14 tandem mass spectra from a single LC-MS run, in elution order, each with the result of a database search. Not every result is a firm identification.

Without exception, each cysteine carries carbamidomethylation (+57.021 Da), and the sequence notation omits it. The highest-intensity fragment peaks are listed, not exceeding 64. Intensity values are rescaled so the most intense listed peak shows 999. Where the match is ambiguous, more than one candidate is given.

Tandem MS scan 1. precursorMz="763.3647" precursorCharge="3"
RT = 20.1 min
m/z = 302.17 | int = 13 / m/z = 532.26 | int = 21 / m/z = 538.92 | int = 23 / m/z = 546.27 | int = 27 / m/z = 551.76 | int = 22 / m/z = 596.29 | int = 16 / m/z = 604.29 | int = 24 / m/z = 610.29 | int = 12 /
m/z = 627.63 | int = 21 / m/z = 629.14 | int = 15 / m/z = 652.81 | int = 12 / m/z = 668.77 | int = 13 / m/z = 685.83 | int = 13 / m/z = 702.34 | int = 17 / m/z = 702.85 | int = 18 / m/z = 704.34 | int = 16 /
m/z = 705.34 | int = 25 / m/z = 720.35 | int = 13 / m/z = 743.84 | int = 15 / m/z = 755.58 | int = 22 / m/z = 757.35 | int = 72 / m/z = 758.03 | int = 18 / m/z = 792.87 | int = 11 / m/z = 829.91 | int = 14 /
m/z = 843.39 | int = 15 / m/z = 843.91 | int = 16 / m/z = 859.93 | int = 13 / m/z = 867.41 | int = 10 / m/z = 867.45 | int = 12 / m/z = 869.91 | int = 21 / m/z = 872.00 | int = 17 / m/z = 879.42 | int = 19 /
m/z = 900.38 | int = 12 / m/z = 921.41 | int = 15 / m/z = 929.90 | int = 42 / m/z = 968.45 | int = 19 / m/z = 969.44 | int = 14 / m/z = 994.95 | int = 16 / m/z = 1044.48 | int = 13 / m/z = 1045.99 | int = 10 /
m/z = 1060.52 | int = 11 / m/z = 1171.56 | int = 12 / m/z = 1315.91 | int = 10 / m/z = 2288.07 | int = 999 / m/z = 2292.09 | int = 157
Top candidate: TVTKDSNDKETTTYTAPEMR, 0.90
Formula: C94H154N26O38S
Calculated monoisotopic mass: 2287.0638 Da
Share of listed intensity explained: 70%
Protein's organism: Flavobacterium johnsoniae
Observed mass: 2287.072 Da
Peak identities:
m/z 302.17: b3
m/z 532.26: y4
m/z 610.29: b11^2
m/z 702.34: b13-H2O^2
m/z 702.85: b13-H2O^2 M+1
m/z 704.34: y6
m/z 705.34: y12-H2O^2
m/z 757.35: p-H2O^3
m/z 792.87: b14^2
m/z 843.39: b15^2
m/z 867.41: y7
m/z 869.91: b16-H2O^2
m/z 921.41: y16-NH3^2
m/z 929.90: y16^2
m/z 968.45: y8
m/z 1044.48: y18^2
m/z 2288.07: p

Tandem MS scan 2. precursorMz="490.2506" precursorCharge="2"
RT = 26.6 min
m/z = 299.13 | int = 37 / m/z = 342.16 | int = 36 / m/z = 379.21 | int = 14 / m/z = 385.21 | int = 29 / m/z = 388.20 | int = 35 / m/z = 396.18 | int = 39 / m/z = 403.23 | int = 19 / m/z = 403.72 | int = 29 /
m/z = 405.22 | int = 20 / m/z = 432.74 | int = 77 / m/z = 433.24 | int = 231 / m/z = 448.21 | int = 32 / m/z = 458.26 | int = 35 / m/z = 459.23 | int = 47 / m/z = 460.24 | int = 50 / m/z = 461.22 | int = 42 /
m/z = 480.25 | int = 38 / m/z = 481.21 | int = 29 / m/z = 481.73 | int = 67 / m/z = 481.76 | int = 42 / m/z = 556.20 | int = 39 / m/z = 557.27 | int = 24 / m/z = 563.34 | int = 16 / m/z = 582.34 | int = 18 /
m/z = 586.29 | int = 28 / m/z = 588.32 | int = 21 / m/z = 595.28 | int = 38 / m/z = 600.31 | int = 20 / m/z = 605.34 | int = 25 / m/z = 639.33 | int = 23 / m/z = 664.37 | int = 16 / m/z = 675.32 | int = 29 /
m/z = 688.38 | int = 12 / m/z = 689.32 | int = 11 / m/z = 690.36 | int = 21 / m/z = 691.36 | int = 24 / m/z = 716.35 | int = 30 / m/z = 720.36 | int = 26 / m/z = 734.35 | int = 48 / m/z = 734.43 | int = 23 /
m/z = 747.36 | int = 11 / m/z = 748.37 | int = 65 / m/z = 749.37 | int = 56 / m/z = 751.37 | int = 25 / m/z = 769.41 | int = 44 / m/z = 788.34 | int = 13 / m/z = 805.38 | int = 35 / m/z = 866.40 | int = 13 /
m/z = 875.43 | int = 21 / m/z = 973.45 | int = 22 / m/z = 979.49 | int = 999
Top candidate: DIRDTFGR, 0.99
Formula: C41H66N14O14
Calculated monoisotopic mass: 978.4883 Da
Share of listed intensity explained: 53%
Protein's organism: Flavobacterium johnsoniae
Observed mass: 978.487 Da
Peak identities:
m/z 379.21: y3
m/z 385.21: b3
m/z 432.74: y7^2
m/z 480.25: y4
m/z 481.73: p-NH3^2
m/z 595.28: y5
m/z 720.36: a6
m/z 734.35: y6-NH3
m/z 748.37: b6
m/z 751.37: y6
m/z 805.38: b7
m/z 979.49: p

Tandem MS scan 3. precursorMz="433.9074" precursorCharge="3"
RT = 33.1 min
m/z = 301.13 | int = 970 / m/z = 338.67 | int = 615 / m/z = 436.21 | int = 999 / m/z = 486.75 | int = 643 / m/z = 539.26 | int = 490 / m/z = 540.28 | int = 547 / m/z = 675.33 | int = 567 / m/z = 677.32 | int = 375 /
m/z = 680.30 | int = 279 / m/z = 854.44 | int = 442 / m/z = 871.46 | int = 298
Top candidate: TLLTPVHYNNK, 0.60
Observed mass: 1298.700 Da
Peak identities:
m/z 486.75: y8^2
m/z 675.33: y5

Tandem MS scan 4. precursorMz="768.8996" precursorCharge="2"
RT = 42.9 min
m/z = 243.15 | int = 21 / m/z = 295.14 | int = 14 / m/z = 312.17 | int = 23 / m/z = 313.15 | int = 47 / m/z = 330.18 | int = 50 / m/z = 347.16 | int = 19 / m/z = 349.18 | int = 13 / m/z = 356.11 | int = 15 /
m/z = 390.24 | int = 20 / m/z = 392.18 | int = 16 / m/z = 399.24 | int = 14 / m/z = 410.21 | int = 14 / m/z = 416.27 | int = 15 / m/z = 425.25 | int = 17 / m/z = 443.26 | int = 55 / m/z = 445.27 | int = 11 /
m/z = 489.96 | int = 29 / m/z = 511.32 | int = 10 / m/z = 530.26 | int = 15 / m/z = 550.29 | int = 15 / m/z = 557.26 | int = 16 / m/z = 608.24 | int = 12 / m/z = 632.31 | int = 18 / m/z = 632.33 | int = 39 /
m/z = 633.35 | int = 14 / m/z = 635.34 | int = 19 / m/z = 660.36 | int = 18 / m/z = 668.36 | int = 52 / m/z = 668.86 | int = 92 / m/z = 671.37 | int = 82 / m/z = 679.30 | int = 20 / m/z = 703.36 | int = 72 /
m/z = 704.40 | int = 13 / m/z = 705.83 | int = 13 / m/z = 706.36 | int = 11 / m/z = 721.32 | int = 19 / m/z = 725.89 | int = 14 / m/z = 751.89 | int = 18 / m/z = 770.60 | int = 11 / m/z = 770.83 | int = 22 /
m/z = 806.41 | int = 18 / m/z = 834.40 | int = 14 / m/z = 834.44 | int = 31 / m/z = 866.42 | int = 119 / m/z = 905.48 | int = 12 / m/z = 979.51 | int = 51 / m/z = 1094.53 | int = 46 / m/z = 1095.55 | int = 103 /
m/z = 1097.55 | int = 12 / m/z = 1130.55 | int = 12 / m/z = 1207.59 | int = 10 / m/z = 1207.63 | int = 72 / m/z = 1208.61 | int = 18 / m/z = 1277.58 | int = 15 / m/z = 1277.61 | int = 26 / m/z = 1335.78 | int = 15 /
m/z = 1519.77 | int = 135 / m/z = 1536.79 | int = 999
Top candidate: SNKLDLYAQDEIK, 0.99
Formula: C67H109N17O24
Calculated monoisotopic mass: 1535.7831 Da
Share of listed intensity explained: 67%
Protein's organism: Flavobacterium johnsoniae
Observed mass: 1535.785 Da
Peak identities:
m/z 312.17: b3-H2O
m/z 313.15: b3-NH3
m/z 330.18: b3
m/z 392.18: internal DLY
m/z 425.25: b4-H2O
m/z 443.26: b4
m/z 632.33: y5
m/z 668.36: y11^2
m/z 671.37: b6
m/z 703.36: y6
m/z 834.44: b7
m/z 866.42: y7
m/z 905.48: b8
m/z 979.51: y8
m/z 1094.53: y9
m/z 1130.55: b10-H2O
m/z 1207.63: y10
m/z 1277.61: b11
m/z 1536.79: p

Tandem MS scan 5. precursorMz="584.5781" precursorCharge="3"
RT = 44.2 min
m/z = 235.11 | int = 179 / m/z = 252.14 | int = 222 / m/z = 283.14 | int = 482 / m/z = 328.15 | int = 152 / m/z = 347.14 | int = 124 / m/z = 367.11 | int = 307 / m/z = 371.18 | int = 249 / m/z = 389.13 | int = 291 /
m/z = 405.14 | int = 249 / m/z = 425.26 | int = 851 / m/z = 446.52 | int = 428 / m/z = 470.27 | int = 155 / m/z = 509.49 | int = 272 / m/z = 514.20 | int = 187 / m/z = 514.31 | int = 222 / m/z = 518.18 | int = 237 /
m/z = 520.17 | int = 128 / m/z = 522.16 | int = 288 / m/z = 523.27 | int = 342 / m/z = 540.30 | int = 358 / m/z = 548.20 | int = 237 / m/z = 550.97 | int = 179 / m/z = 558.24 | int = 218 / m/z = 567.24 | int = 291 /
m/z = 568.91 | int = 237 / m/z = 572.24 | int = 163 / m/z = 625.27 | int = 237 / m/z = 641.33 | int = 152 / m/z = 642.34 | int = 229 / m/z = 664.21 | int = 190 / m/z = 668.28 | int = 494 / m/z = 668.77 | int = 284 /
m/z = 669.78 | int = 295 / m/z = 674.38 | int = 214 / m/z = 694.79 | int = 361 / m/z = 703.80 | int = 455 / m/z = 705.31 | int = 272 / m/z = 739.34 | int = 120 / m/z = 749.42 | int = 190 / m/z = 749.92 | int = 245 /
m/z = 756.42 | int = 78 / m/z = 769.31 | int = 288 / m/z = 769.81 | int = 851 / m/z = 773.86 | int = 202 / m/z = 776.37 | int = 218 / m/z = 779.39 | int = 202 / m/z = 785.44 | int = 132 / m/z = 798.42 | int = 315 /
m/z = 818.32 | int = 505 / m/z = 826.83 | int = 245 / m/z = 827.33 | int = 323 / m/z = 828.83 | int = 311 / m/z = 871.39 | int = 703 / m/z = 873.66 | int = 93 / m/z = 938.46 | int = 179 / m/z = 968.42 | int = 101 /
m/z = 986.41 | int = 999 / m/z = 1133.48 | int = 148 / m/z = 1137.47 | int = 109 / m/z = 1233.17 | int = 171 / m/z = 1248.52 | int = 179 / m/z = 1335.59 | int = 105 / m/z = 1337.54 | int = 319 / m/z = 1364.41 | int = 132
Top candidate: VDMASDFDDDTDIHR, 0.99
Formula: C71H106N20O30S
Calculated monoisotopic mass: 1750.7104 Da
Share of listed intensity explained: 42%
Protein's organism: Flavobacterium johnsoniae
Observed mass: 1750.712 Da
Peak identities:
m/z 405.14: internal DMAS
m/z 425.26: y3
m/z 523.27: y4-NH3
m/z 540.30: y4
m/z 558.24: y9-H2O^2
m/z 567.24: y9^2
m/z 641.33: y5
m/z 668.28: y11^2
m/z 694.79: y12-H2O^2
m/z 703.80: y12^2
m/z 739.34: y6-NH3
m/z 769.31: y13^2
m/z 818.32: y14-NH3^2
m/z 826.83: y14^2
m/z 827.33: y14^2 M+1
m/z 871.39: y7
m/z 968.42: y8-H2O
m/z 986.41: y8
m/z 1133.48: y9
m/z 1248.52: y10

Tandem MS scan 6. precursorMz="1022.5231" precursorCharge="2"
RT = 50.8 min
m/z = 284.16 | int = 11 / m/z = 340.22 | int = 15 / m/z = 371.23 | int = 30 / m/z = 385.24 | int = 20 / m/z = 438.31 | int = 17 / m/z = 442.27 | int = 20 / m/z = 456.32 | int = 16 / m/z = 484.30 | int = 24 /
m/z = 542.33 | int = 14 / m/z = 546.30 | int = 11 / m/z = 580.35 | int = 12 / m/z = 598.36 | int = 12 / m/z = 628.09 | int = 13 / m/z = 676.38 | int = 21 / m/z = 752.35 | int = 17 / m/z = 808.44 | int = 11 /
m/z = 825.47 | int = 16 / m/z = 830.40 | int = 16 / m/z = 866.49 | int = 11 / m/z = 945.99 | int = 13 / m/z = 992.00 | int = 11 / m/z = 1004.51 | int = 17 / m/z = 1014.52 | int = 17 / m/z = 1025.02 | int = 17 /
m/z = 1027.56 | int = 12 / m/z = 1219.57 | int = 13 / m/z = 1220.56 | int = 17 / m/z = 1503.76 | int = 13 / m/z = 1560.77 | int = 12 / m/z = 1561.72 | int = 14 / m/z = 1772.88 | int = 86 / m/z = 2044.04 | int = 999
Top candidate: GTILVGGNIGYTSEKSEYR, 0.90
Formula: C89H142N24O31
Calculated monoisotopic mass: 2043.0273 Da
Share of listed intensity explained: 79%
Protein's organism: Flavobacterium johnsoniae
Observed mass: 2043.032 Da
Peak identities:
m/z 385.24: b4
m/z 580.35: b7-H2O
m/z 598.36: b7
m/z 752.35: y13^2
m/z 808.44: b9-NH3
m/z 825.47: b9
m/z 830.40: y15^2
m/z 1027.56: b11-H2O
m/z 1219.57: y10
m/z 1560.77: b16-NH3
m/z 1772.88: y16
m/z 2044.04: p

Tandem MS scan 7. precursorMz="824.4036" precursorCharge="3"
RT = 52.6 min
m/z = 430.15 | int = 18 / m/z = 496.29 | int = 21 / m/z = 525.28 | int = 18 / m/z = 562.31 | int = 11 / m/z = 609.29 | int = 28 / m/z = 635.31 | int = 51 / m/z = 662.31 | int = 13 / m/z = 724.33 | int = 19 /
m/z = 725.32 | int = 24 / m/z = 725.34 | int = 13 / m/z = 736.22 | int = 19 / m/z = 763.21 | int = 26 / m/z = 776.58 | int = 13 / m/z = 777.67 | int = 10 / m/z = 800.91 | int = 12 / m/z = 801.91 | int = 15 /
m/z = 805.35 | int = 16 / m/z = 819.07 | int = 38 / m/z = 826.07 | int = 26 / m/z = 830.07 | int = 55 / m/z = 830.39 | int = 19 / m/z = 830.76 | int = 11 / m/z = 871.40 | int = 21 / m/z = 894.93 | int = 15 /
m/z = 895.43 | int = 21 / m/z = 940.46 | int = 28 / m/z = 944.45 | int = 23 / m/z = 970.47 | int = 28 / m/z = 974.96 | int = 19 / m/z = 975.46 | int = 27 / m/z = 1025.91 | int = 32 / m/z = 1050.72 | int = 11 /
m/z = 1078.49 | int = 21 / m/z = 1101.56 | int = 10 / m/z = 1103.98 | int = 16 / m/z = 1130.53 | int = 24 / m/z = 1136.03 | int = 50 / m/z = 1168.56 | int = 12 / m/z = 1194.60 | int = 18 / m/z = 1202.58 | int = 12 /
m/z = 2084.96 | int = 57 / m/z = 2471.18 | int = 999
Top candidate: TVSVHYEGSLENGKVFDSSYPR, 0.90
Formula: C109H163N29O37
Calculated monoisotopic mass: 2470.1765 Da
Share of listed intensity explained: 68%
Observed mass: 2470.189 Da
Peak identities:
m/z 609.29: y5
m/z 635.31: y11^2
m/z 724.33: y6
m/z 800.91: b15^2
m/z 871.40: y7
m/z 970.47: y8
m/z 975.46: b18^2
m/z 1136.03: y20^2
m/z 1202.58: b11
m/z 2084.96: y18
m/z 2471.18: p

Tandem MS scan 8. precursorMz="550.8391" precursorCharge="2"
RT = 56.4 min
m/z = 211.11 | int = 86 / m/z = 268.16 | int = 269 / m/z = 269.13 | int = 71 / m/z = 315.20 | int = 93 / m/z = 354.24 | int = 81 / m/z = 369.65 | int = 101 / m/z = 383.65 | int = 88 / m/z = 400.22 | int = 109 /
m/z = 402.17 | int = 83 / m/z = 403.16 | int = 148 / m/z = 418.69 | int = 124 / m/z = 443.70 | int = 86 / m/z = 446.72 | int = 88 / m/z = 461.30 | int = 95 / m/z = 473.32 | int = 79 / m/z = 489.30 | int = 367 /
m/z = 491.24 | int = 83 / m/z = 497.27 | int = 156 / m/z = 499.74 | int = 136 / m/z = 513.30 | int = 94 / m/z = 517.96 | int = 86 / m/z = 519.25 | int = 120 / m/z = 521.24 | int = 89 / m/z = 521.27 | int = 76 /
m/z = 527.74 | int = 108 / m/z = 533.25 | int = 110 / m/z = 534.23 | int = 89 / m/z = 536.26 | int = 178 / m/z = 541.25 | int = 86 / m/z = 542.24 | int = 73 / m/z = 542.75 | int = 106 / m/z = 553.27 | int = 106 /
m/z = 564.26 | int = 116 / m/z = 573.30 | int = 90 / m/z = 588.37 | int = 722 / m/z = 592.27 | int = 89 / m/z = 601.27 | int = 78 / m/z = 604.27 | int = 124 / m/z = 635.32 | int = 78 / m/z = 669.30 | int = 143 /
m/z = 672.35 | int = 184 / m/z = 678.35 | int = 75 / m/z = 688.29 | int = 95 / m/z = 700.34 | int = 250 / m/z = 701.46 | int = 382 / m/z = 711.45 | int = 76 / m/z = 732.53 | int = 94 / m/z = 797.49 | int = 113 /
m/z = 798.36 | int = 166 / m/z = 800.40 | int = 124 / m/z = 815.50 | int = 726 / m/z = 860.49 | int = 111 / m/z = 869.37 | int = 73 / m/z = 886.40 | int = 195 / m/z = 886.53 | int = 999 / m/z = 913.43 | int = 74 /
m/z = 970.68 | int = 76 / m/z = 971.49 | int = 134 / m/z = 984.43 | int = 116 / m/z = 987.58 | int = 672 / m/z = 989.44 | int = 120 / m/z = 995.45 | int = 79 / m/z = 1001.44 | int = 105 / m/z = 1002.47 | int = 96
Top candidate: ITANLVTGALK, 0.99
Formula: C49H89N13O15
Calculated monoisotopic mass: 1099.6601 Da
Share of listed intensity explained: 43%
Observed mass: 1099.664 Da
Peak identities:
m/z 268.16: b3-H2O
m/z 400.22: b4
m/z 489.30: y5
m/z 513.30: b5
m/z 588.37: y6
m/z 701.46: y7
m/z 797.49: y8-H2O
m/z 815.50: y8
m/z 886.53: y9
m/z 987.58: y10

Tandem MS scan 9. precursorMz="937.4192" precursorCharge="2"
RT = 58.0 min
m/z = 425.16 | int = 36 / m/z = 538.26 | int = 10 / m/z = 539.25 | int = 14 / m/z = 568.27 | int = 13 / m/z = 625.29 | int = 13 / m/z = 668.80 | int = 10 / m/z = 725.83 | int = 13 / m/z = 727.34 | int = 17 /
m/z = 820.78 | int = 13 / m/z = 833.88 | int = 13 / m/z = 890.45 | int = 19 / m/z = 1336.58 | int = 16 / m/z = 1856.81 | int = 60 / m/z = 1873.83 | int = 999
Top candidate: (-17.03)-QPSELSDEDYKNFYR, 0.90
Formula: C83H116N20O30
Calculated monoisotopic mass: 1872.8166 Da
Share of listed intensity explained: 89%
Observed mass: 1872.824 Da
Peak identities:
m/z 425.16: b4
m/z 538.26: b5
m/z 625.29: b6
m/z 668.80: y10^2
m/z 890.45: y6
m/z 1336.58: y10
m/z 1873.83: p

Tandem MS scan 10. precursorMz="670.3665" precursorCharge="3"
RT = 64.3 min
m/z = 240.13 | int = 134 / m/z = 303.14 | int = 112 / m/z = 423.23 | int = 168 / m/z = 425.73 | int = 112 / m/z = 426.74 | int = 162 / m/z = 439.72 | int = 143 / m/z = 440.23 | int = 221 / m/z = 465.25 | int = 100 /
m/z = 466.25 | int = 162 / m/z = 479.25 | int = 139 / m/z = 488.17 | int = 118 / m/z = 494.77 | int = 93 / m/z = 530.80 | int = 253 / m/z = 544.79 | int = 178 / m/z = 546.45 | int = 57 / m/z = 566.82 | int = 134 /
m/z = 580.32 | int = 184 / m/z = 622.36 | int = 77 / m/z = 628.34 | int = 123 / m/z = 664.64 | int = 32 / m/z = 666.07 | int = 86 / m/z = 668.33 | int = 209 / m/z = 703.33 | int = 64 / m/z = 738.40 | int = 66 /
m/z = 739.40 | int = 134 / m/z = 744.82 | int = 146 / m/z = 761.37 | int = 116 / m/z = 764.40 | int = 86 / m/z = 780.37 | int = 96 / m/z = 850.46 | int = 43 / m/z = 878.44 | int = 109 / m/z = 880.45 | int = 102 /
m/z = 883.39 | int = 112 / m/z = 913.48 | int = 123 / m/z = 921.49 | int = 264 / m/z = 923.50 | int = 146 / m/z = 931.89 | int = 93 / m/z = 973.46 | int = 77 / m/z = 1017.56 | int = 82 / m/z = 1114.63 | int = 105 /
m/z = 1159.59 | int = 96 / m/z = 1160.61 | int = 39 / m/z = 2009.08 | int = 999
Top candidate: TQKHPNATPIALDIFNTK, 0.60
Observed mass: 2008.078 Da
Peak identities:
m/z 425.73: y7^2
m/z 439.72: b8^2
m/z 479.25: b9-H2O^2
m/z 544.79: b10^2
m/z 580.32: b11^2
m/z 622.36: y5
m/z 628.34: b12-NH3^2
m/z 850.46: y7
m/z 878.44: b8
m/z 921.49: y8
m/z 1017.56: y9-NH3
m/z 1114.63: y10-NH3
m/z 1159.59: b11
m/z 2009.08: p

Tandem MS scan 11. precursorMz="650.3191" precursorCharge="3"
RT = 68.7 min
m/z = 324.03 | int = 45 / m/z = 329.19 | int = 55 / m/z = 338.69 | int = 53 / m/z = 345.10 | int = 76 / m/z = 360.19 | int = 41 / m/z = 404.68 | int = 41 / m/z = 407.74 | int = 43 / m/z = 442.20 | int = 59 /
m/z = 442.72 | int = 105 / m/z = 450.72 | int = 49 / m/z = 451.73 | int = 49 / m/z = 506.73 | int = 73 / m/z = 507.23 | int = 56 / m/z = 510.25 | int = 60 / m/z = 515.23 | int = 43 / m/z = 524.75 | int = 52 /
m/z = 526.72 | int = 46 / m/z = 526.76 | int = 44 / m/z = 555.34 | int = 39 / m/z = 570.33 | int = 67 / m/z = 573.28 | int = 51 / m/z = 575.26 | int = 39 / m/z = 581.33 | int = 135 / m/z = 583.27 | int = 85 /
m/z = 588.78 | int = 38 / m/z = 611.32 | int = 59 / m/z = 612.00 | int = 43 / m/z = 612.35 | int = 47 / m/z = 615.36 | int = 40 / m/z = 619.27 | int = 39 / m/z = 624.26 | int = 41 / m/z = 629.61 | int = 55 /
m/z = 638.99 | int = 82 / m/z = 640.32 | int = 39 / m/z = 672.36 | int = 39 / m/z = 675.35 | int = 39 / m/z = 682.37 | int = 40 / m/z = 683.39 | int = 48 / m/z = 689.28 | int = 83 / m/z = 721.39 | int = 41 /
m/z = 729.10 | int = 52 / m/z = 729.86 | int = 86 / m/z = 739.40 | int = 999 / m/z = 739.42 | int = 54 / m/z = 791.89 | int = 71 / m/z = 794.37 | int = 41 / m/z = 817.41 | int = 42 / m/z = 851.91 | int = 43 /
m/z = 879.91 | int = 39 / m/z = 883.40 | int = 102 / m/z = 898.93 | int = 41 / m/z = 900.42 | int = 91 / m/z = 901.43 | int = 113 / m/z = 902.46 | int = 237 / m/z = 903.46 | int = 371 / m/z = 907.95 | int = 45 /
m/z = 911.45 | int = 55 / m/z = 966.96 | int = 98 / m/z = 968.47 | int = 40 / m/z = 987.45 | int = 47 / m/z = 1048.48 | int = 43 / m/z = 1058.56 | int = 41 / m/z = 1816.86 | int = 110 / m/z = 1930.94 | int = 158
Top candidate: QKWLDNDFYGTTFSVK, 0.90
Formula: C91H129N21O27
Calculated monoisotopic mass: 1947.9367 Da
Share of listed intensity explained: 38%
Observed mass: 1947.935 Da
Peak identities:
m/z 345.10: internal DND
m/z 442.20: b7-NH3^2
m/z 442.72: y8-H2O^2
m/z 450.72: b7^2
m/z 451.73: y8^2
m/z 581.33: y5
m/z 682.37: y6
m/z 721.39: y7-H2O
m/z 739.40: y7
m/z 883.40: b7-NH3
m/z 900.42: b7
m/z 902.46: y8

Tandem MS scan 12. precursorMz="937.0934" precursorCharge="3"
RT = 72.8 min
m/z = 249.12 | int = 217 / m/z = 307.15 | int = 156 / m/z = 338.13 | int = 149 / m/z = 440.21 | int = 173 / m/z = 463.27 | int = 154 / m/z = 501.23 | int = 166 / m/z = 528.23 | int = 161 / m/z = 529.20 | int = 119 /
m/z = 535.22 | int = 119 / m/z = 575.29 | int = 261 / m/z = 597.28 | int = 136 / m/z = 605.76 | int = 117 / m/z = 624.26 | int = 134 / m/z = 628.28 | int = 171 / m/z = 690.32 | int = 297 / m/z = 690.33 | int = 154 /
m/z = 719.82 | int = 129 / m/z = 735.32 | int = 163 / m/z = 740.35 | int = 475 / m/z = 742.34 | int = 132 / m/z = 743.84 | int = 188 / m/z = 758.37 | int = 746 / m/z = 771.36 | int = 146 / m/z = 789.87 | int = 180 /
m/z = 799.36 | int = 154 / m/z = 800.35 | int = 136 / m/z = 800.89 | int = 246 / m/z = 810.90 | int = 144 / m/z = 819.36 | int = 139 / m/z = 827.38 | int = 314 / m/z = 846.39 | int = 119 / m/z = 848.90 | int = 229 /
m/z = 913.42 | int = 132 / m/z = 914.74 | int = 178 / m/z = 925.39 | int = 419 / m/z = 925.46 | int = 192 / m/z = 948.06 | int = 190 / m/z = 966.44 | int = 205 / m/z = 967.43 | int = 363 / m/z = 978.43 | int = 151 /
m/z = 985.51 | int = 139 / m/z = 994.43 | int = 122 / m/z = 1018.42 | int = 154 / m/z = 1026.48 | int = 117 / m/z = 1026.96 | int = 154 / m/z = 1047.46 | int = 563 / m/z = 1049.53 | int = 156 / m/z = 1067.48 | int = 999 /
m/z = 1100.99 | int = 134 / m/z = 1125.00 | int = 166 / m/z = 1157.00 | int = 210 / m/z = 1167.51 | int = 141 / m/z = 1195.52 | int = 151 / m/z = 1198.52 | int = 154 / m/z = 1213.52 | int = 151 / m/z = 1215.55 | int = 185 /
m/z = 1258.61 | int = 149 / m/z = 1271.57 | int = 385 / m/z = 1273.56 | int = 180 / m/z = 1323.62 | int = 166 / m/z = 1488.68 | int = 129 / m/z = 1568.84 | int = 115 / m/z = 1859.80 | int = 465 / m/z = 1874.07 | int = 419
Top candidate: QTDLSNVSSDYLNTGFTFEDNGTQR, 0.90
Formula: C118H177N33O47
Calculated monoisotopic mass: 2808.2475 Da
Share of listed intensity explained: 44%
Protein's organism: Flavobacterium johnsoniae
Observed mass: 2808.258 Da
Peak identities:
m/z 249.12: internal FT
m/z 440.21: b4-H2O
m/z 528.23: b5-NH3
m/z 575.29: y5
m/z 690.32: y6
m/z 735.32: y13-NH3^2
m/z 740.35: b7-H2O
m/z 743.84: y13^2
m/z 758.37: b7
m/z 819.36: y7
m/z 827.38: b8-H2O
m/z 966.44: y8
m/z 1047.46: b10
m/z 1067.48: y9
m/z 1167.51: y21-H2O^2
m/z 1271.57: y11
m/z 1323.62: b12
m/z 1859.80: y16-H2O

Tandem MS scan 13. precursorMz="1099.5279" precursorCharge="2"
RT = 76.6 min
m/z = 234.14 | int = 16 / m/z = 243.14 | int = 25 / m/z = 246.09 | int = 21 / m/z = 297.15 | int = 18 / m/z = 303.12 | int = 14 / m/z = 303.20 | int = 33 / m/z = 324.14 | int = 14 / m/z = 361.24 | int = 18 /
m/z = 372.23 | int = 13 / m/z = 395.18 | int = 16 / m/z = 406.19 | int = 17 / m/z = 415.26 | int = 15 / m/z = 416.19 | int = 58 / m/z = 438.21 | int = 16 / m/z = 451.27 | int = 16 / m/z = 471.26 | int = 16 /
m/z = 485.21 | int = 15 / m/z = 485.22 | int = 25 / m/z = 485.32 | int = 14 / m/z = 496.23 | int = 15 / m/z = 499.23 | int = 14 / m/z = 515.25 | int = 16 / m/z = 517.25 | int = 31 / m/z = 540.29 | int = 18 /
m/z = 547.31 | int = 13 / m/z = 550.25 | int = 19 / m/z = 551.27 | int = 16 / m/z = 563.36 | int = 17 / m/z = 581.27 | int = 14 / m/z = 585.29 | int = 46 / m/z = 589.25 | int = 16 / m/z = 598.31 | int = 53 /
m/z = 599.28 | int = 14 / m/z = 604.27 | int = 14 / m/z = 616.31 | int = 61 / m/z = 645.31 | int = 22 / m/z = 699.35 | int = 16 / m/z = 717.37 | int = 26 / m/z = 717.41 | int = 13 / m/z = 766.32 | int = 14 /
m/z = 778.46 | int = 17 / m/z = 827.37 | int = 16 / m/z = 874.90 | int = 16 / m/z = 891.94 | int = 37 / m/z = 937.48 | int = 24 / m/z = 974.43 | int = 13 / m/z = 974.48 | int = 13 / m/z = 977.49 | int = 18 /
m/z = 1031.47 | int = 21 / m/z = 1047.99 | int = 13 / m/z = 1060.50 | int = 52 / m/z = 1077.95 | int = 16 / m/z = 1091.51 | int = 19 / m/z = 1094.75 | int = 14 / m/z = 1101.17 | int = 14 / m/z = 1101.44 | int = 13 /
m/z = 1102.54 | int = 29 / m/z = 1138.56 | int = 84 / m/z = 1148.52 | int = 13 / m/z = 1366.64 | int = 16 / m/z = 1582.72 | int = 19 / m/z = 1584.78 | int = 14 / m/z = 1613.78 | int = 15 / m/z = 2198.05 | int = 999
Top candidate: NMGITVTDDISNCDVLFGVK, 0.99
Formula: C93H152N24O33S2
Calculated monoisotopic mass: 2197.0395 Da
Share of listed intensity explained: 67%
Protein's organism: Flavobacterium johnsoniae
Observed mass: 2197.041 Da
Peak identities:
m/z 246.09: b2
m/z 303.12: b3
m/z 303.20: y3
m/z 416.19: b4
m/z 499.23: b5-H2O
m/z 517.25: b5
m/z 563.36: y5
m/z 598.31: b6-H2O
m/z 599.28: b6-NH3
m/z 616.31: b6
m/z 699.35: b7-H2O
m/z 717.37: b7
m/z 891.94: y16^2
m/z 937.48: y8
m/z 1060.50: b10
m/z 1138.56: y10
m/z 1582.72: y14
m/z 2198.05: p

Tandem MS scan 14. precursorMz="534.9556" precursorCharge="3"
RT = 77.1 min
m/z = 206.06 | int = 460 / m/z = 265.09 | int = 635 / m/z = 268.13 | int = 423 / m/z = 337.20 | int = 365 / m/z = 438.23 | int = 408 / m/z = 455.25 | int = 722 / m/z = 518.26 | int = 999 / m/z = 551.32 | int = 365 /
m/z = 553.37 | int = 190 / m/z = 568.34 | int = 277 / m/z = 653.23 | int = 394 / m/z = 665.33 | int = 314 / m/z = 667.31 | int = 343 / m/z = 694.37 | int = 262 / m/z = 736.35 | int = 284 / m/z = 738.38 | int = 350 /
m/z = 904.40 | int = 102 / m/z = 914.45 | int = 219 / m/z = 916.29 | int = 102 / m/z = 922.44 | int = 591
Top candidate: VQNLLIGEAFDDLR, 0.90
Formula: C71H115N19O23
Calculated monoisotopic mass: 1601.8413 Da
Share of listed intensity explained: 43%
Protein's organism: Flavobacterium johnsoniae
Observed mass: 1601.845 Da
Peak identities:
m/z 438.23: b4-NH3
m/z 518.26: y4
m/z 551.32: b5-NH3
m/z 568.34: b5
m/z 665.33: y5
m/z 736.35: y6
m/z 904.40: y8-H2O
m/z 922.44: y8

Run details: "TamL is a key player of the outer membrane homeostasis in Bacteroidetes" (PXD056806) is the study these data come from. Taxonomy: Flavobacterium johnsoniae. Conditions of this sample: medium: CYE medium. Proteins were cut into peptides with trypsin. MS used: timsTOF Pro.